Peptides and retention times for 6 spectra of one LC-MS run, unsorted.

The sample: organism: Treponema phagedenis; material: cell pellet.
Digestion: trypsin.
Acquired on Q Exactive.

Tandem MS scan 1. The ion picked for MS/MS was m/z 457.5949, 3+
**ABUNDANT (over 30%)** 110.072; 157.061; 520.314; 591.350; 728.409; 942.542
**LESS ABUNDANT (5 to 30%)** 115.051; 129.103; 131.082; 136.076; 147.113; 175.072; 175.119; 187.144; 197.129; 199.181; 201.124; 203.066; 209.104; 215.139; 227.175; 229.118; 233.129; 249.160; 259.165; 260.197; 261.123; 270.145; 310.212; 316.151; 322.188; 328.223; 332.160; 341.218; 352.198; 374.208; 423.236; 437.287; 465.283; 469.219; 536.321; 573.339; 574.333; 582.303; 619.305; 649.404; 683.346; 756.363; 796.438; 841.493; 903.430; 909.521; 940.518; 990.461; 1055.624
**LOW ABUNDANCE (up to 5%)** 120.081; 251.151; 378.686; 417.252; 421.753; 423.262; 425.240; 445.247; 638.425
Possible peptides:
1. SDIITLHAPYIK: near certain
Fragment annotation: 110.072 -> imm H | 129.103 -> y1-H2O | 136.076 -> imm Y | 147.113 -> y1 | 175.072 -> a2 | 187.144 -> internal-IT-CO | 197.129 -> internal-IT-H2O | 199.181 -> internal-II-CO | 201.124 -> internal-DI-CO | 203.066 -> b2 | 209.104 -> internal-HA | 215.139 -> internal-IT | 227.175 -> internal-II | 229.118 -> internal-DI | 233.129 -> internal-PY-CO | 251.151 -> internal-LH | 260.197 -> y2 | 261.123 -> internal-PY | 310.212 -> internal-IIT-H2O | 316.151 -> b3 | 322.188 -> internal-LHA | 328.223 -> internal-IIT | 332.160 -> internal-APY | 352.198 -> internal-TLH | 374.208 -> internal-PYI | 423.236 -> internal-TLHA | 423.262 -> y3 | 445.247 -> internal-APYI | 465.283 -> internal-ITLH | 469.219 -> internal-HAPY | 520.314 -> y4 | 591.350 -> y5 | 728.409 -> y6 | 841.493 -> y7 | 942.542 -> y8 | 1055.624 -> y9
Retention time: 49.8 min

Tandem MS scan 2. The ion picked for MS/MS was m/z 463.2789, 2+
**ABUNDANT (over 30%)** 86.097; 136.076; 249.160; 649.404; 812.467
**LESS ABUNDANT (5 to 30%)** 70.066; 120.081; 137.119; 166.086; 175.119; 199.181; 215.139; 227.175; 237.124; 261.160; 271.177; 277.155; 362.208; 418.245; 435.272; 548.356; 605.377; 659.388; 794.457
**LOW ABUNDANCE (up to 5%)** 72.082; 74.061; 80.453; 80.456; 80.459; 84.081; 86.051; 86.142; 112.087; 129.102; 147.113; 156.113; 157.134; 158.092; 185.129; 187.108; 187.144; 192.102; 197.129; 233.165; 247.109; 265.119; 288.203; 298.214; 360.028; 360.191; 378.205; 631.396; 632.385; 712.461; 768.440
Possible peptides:
1. IYTLFLR: near certain
Fragment annotation: 74.061 -> imm T | 86.097 -> imm L/I | 112.087 -> imm R-NH3 | 120.081 -> imm F | 136.076 -> imm Y | 158.092 -> y1-NH3 | 175.119 -> y1 | 187.144 -> internal-TL-CO | 197.129 -> internal-TL-H2O | 215.139 -> internal-TL | 233.165 -> internal-LF-CO | 237.124 -> internal-YT-CO | 247.109 -> internal-YT-H2O | 249.160 -> a2 | 261.160 -> internal-LF | 265.119 -> internal-YT | 271.177 -> y2-NH3 | 277.155 -> b2 | 288.203 -> y2 | 360.191 -> b3-H2O | 362.208 -> internal-TLF | 378.205 -> b3 | 418.245 -> y3-NH3 | 435.272 -> y3 | 548.356 -> y4 | 631.396 -> y5-H2O | 649.404 -> y5 | 794.457 -> y6-H2O | 812.467 -> y6
Retention time: 57.5 min

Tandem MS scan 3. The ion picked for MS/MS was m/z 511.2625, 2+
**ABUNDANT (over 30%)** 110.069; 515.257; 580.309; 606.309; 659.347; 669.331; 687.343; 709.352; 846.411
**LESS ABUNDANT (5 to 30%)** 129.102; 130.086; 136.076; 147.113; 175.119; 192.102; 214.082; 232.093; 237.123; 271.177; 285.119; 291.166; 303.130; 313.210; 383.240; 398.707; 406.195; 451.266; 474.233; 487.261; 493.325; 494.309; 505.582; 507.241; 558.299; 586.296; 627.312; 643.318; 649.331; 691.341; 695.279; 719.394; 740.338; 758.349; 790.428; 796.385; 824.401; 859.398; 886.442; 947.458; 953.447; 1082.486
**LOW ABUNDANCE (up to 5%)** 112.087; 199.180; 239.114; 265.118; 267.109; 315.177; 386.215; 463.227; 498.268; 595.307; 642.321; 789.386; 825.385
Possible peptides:
1. SGSAIVTDSGK: near certain
Fragment annotation: 129.102 -> y1-H2O | 130.086 -> y1-NH3 | 147.113 -> y1 | 214.082 -> b3-H2O | 232.093 -> b3 | 285.119 -> b4-H2O | 291.166 -> y3 | 303.130 -> b4 | 406.195 -> y4 | 507.241 -> y5 | 606.309 -> y6 | 719.394 -> y7 | 790.428 -> y8
Probably mixed in: RAGTEATHEEYLR, 3+, precursor 511.59. Ions: 175.119 -> y1 | 386.215 -> b4 | 451.266 -> y3 | 515.257 -> b5 | 580.309 -> y4 | 586.296 -> b6 | 687.343 -> b7 | 709.352 -> y5 | 824.401 -> b8 | 846.411 -> y6 | 947.458 -> y7 | 953.447 -> b9 | 1082.486 -> b10
Retention time: 20.8 min

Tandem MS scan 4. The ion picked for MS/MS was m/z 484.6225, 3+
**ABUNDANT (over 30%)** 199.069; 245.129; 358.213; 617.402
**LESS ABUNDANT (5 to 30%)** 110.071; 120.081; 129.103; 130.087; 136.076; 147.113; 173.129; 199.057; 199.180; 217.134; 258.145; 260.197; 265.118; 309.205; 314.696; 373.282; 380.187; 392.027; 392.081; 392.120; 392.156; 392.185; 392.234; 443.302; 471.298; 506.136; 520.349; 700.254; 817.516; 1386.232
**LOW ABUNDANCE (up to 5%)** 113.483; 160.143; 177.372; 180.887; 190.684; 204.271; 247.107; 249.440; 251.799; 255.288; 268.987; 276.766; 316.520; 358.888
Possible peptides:
1. SGIYTLSLPFLIK: near certain
Fragment annotation: 120.081 -> imm F | 129.103 -> y1-H2O | 130.087 -> y1-NH3 | 136.076 -> imm Y | 147.113 -> y1 | 258.145 -> b3 | 260.197 -> y2 | 309.205 -> y5^2 | 358.213 -> internal-LPF | 373.282 -> y3 | 471.298 -> internal-LPFL | 520.349 -> y4 | 617.402 -> y5 | 817.516 -> y7
Retention time: 78.1 min

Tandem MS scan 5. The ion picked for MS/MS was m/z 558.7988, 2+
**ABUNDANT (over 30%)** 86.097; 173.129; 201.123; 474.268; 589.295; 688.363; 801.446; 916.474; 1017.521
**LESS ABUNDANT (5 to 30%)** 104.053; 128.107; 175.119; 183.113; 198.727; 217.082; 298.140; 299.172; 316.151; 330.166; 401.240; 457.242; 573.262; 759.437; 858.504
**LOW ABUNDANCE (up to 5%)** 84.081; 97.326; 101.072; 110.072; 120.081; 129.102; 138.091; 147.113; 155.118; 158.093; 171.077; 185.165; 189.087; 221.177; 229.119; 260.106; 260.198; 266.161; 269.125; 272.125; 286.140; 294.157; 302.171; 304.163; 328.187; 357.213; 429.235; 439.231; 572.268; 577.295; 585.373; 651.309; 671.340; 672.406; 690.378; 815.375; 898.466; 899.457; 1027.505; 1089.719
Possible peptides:
1. VTDIVDGIER: near certain
Fragment annotation: 86.097 -> imm L/I | 158.093 -> y1-NH3 | 173.129 -> a2 | 175.119 -> y1 | 183.113 -> b2-H2O | 189.087 -> internal-TD-CO | 201.123 -> b2 | 217.082 -> internal-TD | 229.119 -> internal-DI | 272.125 -> internal-VDG | 286.140 -> internal-DGI | 298.140 -> b3-H2O | 304.163 -> y2 | 316.151 -> b3 | 328.187 -> internal-DIV | 330.166 -> internal-TDI | 401.240 -> a4 | 429.235 -> b4 | 457.242 -> y4-NH3 | 474.268 -> y4 | 572.268 -> y5-NH3 | 589.295 -> y5 | 671.340 -> y6-NH3 | 688.363 -> y6 | 801.446 -> y7 | 898.466 -> y8-H2O | 916.474 -> y8 | 1017.521 -> y9
Retention time: 42.5 min

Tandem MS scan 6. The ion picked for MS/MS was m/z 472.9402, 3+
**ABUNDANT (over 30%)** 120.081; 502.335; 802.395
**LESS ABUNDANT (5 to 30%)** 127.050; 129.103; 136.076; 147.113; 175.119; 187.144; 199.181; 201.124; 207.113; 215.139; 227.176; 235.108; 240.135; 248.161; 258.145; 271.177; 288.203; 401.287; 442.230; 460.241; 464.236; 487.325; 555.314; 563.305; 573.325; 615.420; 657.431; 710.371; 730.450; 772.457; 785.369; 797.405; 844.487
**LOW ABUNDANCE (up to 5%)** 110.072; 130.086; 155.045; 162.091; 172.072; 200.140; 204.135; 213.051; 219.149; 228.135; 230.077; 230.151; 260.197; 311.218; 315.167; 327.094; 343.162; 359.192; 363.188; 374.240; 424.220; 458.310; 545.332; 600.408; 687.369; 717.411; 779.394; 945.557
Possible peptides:
1. KETTINDITIIR: near certain
Fragment annotation: 175.119 -> y1 | 187.144 -> internal-TI-CO | 199.181 -> internal-II-CO | 200.140 -> internal-IN-CO | 215.139 -> internal-TI | 227.176 -> internal-II | 228.135 -> internal-IN | 230.077 -> internal-ND | 230.151 -> a2 | 240.135 -> b2-H2O | 258.145 -> b2 | 271.177 -> y2-NH3 | 288.203 -> y2 | 343.162 -> internal-IND | 359.192 -> b3 | 401.287 -> y3 | 442.230 -> b4-H2O | 460.241 -> b4 | 502.335 -> y4 | 545.332 -> a5 | 555.314 -> b5-H2O | 573.325 -> b5 | 615.420 -> y5 | 687.369 -> b6 | 730.450 -> y6 | 785.369 -> b7-NH3 | 802.395 -> b7 | 844.487 -> y7
Probably mixed in: FSFVTDTK, 2+, precursor 472.74. Ions: 147.113 -> y1 | 235.108 -> b2 | 248.161 -> y2 | 363.188 -> y3 | 464.236 -> y4 | 563.305 -> y5 | 710.371 -> y6 | 797.405 -> y7
Retention time: 43.0 min